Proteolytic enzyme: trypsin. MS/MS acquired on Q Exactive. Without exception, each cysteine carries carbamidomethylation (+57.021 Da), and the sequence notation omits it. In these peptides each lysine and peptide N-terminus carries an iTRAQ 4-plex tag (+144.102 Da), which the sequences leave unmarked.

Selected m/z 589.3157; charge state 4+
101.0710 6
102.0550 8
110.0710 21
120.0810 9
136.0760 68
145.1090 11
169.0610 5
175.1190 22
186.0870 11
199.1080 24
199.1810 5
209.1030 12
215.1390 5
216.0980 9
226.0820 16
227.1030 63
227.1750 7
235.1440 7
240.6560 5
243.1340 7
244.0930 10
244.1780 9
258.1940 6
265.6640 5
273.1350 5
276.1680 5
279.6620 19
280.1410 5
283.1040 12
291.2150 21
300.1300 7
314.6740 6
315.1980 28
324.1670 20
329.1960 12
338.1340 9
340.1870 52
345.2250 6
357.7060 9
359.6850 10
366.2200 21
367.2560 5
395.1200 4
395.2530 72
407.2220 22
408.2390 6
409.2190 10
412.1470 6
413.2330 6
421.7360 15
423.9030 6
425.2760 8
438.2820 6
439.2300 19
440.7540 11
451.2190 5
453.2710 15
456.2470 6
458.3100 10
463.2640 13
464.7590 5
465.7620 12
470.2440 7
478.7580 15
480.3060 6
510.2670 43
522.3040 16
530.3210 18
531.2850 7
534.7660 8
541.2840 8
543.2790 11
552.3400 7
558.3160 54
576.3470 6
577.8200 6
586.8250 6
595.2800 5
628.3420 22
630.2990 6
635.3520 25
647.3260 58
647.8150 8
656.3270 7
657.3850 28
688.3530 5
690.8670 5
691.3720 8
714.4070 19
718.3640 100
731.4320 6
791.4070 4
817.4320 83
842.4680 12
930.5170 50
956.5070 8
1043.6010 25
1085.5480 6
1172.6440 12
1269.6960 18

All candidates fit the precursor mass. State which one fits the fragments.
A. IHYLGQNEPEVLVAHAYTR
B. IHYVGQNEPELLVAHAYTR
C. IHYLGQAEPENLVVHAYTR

The peptide is IHYVGQNEPELLVAHAYTR (B).

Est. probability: 99%
Peak assignments: Q immonium 101.07; E immonium 102.06; H immonium 110.07; Y immonium 136.08; whole tag 145.11; y1 175.12; internal-GQ 186.09; internal-EP-CO 199.11; internal-LL-CO 199.18; internal-AH 209.10; internal-EL-CO 215.14; internal-NE-CO 216.10; internal-NE-H2O 226.08; internal-EP 227.10; internal-LL 227.18; internal-EL 243.13; internal-NE 244.09; b1 258.19; y2 276.17; b3^2 279.66; internal-AHA 280.14; internal-GQN 300.13; y5^2 324.17; b4^2 329.20; internal-PEL 340.19; b5^2 357.71; y6^2 359.69; a2 367.26; b2 395.25; y7^2 409.22; b6^2 421.74; y11^3 423.90; y3 439.23; internal-PELL 453.27; y8^2 465.76; b7-NH3^2 470.24; b7^2 478.76; y4 510.27; y9^2 522.30; a3 530.32; b8-NH3^2 534.77; b8^2 543.28; internal-PELLV 552.34; b3 558.32; y10-H2O^2 577.82; y10^2 586.83; y5-NH3 630.30; y11^2 635.35; y5 647.33; b10-NH3^2 647.82; b10^2 656.33; b4 657.39; y12-H2O^2 690.87; b5 714.41; y6 718.36; y7 817.43; b6 842.47; y8 930.52; b7 956.51; y9 1043.60; b8 1085.55; y10 1172.64; y11 1269.70